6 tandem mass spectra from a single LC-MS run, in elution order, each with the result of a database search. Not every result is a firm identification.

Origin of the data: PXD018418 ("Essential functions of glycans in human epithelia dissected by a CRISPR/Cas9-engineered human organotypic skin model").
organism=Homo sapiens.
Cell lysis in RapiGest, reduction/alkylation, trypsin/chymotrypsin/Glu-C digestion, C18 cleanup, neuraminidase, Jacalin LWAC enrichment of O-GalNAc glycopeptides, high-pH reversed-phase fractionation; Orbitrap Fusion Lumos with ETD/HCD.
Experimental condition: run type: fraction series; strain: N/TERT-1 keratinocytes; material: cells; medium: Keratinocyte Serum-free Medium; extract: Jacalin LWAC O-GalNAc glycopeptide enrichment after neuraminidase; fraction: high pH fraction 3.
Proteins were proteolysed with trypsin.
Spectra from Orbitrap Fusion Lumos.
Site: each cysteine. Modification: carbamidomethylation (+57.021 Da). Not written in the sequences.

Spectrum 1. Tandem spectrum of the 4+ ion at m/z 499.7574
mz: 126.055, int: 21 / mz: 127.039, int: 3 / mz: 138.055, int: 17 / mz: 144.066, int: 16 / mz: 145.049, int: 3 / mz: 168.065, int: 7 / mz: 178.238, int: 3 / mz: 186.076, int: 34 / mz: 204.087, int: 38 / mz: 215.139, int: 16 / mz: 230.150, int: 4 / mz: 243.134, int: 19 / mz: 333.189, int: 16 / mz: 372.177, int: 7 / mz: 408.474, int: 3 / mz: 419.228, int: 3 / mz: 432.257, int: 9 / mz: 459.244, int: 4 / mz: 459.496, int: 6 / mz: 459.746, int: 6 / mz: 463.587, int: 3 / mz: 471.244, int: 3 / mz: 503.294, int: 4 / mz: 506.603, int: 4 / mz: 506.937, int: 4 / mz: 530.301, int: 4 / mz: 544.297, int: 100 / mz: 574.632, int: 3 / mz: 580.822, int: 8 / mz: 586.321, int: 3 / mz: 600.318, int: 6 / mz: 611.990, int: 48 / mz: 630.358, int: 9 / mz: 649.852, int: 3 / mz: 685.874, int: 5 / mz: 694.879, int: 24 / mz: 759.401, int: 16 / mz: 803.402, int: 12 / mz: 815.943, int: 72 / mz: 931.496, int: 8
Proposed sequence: IEEVTKKGNEAVASR + O-linked sugar of composition HexNAc1Hex1 (+365.132 Da) (site open) [fairly confident, 90%]
What each peak is: 333.189 y3; 432.257 y4; 503.294 y5; 803.402 y8; 931.496 y9; 530.301 y10 2+; 580.822 y11 2+; 630.358 y12 2+; 694.879 y13 2+; 463.587 y13 3+; 759.401 y14 2+; 506.603 y14 3+; 243.134 b2; 372.177 b3; 471.244 b4; 600.318 b11 2+; 649.852 b12 2+; 685.874 y13-H2O 2+; 215.139 a2; 138.055 oxonium HexNAc fragment; 144.066 oxonium HexNAc fragment; 168.065 oxonium HexNAc-2H2O; 186.076 oxonium HexNAc-H2O; 204.087 oxonium HexNAc; 408.474 Y0 4+; 459.244 Y1 4+; 544.297 Y0 3+; 611.990 Y1 3+; 815.943 Y0 2+; 230.150 TK internal; 459.496 Y1 4+ isotope; 459.746 Y1 4+ 2nd isotope; 506.937 y14 3+ isotope

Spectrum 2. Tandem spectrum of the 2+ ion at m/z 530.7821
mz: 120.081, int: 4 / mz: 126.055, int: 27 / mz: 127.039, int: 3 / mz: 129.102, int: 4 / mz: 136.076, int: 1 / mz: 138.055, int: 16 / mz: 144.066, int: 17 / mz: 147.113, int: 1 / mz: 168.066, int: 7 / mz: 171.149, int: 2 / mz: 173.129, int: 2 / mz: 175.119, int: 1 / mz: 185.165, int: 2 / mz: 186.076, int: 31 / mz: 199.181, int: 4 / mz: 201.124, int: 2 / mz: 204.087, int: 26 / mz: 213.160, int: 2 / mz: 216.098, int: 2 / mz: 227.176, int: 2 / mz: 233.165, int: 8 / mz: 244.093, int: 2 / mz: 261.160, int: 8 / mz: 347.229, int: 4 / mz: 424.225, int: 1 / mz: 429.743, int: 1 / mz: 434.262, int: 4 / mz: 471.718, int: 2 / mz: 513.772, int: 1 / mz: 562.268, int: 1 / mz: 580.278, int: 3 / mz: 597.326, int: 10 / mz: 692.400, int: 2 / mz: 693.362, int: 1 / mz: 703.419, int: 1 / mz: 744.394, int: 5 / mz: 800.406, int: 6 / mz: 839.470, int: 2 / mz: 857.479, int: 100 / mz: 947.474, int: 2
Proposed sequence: IFYSSIK with O-linked sugar of composition HexNAc1 (+203.079 Da); the site is not settled [fairly confident, 90%]
What each peak is: 147.113 y1; 347.229 y3; 434.262 y4; 597.326 y5; 744.394 y6; 261.160 b2; 424.225 b3; 129.102 y1-H2O; 580.278 b5-H2O; 693.362 b6-H2O; 233.165 a2; 138.055 oxonium HexNAc fragment; 144.066 oxonium HexNAc fragment; 168.066 oxonium HexNAc-2H2O; 186.076 oxonium HexNAc-H2O; 204.087 oxonium HexNAc; 857.479 Y0; 173.129 SI-CO internal; 201.124 SI internal; 120.081 F immonium; 136.076 Y immonium

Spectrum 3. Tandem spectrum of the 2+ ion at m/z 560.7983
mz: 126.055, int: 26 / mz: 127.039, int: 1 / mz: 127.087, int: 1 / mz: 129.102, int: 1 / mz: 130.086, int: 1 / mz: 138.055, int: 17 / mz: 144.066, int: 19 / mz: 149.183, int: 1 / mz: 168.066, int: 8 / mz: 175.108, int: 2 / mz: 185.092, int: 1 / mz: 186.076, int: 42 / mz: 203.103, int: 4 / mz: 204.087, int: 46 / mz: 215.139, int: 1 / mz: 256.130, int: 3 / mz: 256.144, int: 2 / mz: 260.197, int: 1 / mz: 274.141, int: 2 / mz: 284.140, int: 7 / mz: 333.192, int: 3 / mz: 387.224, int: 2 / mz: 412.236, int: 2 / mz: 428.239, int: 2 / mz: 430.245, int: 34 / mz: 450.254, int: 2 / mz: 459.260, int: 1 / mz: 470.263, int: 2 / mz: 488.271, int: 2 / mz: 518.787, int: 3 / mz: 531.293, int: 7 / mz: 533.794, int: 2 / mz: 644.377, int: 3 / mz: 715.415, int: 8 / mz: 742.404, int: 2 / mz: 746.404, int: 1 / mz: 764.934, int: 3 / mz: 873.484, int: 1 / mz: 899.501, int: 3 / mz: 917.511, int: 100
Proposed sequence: TTALTPWK, carrying O-linked sugar of composition HexNAc1 (+203.079 Da) at an undetermined site [fairly confident, 90%]
What each peak is: 333.192 y2; 430.245 y3; 531.293 y4; 644.377 y5; 715.415 y6; 203.103 b2; 274.141 b3; 387.224 b4; 488.271 b5; 129.102 y1-H2O; 130.086 y1-NH3; 412.236 y3-H2O; 185.092 b2-H2O; 256.130 b3-H2O; 470.263 b5-H2O; 175.108 a2; 138.055 oxonium HexNAc fragment; 144.066 oxonium HexNAc fragment; 168.066 oxonium HexNAc-2H2O; 186.076 oxonium HexNAc-H2O; 204.087 oxonium HexNAc; 459.260 Y0 2+; 917.511 Y0; 215.139 LT internal; 256.144 PW-CO internal; 284.140 PW internal

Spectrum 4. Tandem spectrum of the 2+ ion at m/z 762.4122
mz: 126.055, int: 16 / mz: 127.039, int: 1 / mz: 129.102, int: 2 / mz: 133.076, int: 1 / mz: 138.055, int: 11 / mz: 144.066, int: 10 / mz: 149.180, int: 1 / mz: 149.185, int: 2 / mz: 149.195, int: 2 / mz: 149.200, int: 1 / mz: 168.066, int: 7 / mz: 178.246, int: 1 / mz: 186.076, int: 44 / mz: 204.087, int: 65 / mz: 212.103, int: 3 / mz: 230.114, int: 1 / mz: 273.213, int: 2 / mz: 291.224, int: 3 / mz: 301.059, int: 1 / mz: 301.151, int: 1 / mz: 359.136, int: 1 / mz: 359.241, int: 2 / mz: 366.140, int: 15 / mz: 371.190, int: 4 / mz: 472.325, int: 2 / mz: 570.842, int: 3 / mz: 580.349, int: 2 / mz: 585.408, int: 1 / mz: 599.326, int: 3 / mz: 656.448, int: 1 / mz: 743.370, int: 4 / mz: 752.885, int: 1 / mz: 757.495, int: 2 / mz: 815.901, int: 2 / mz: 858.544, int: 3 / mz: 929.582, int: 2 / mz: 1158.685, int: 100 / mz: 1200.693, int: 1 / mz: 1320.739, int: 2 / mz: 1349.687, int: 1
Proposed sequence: ASAATTAILIAR, carrying O-linked sugar of composition HexNAc1Hex1 (+365.132 Da) at an undetermined site [fairly confident, 90%]
What each peak is: 359.241 y3; 472.325 y4; 585.408 y5; 656.448 y6; 757.495 y7; 858.544 y8; 929.582 y9; 230.114 b3; 301.151 b4; 212.103 b3-H2O; 138.055 oxonium HexNAc fragment; 144.066 oxonium HexNAc fragment; 168.066 oxonium HexNAc-2H2O; 186.076 oxonium HexNAc-H2O; 204.087 oxonium HexNAc; 366.140 oxonium HexHexNAc; 1158.685 Y0

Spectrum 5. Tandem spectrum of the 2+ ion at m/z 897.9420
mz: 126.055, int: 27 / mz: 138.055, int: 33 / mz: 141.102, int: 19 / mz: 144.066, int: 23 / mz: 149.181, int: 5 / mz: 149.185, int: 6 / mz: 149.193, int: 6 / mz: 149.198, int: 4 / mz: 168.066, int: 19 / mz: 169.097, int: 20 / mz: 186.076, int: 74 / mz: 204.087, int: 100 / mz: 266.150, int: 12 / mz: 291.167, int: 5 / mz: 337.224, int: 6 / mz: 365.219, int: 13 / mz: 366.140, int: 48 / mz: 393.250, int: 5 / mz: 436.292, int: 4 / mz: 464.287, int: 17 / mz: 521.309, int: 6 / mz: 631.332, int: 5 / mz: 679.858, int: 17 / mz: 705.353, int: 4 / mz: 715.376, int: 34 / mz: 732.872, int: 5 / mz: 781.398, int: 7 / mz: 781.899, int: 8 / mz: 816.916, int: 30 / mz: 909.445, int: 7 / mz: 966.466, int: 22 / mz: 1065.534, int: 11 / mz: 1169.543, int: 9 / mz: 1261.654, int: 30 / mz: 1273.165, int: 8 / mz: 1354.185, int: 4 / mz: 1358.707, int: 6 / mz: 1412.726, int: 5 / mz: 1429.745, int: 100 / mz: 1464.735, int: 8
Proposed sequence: APPVVGGFNSNVGSK + O-linked sugar of composition HexNAc1Hex1 (+365.132 Da) (site open) [fairly confident, 90%]
What each peak is: 291.167 y3; 705.353 y7; 909.445 y9; 966.466 y10; 1065.534 y11; 1261.654 y13; 631.332 y13 2+; 1358.707 y14; 679.858 y14 2+; 169.097 b2; 266.150 b3; 365.219 b4; 464.287 b5; 521.309 b6; 141.102 a2; 337.224 a4; 436.292 a5; 138.055 oxonium HexNAc fragment; 144.066 oxonium HexNAc fragment; 168.066 oxonium HexNAc-2H2O; 186.076 oxonium HexNAc-H2O; 204.087 oxonium HexNAc; 366.140 oxonium HexHexNAc; 715.376 Y0 2+; 816.916 Y1 2+; 1429.745 Y0; 393.250 PPVV internal

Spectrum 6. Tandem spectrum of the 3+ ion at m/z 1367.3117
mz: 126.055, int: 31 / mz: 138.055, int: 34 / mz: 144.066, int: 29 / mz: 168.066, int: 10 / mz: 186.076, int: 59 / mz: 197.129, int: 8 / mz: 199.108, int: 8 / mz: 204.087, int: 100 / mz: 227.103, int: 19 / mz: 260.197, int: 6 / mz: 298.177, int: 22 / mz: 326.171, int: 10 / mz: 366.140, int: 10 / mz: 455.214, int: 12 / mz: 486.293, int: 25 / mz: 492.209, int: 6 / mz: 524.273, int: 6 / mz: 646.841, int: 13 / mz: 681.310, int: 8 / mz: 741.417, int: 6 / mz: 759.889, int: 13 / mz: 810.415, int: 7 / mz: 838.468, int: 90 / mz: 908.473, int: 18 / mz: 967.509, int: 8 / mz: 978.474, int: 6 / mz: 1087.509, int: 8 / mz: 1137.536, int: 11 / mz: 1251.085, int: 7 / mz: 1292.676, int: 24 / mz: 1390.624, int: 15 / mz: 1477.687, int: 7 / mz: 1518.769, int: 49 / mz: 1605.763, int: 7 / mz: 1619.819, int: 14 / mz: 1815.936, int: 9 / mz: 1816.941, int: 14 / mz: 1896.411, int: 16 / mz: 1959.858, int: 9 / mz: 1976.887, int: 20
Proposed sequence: no reliable match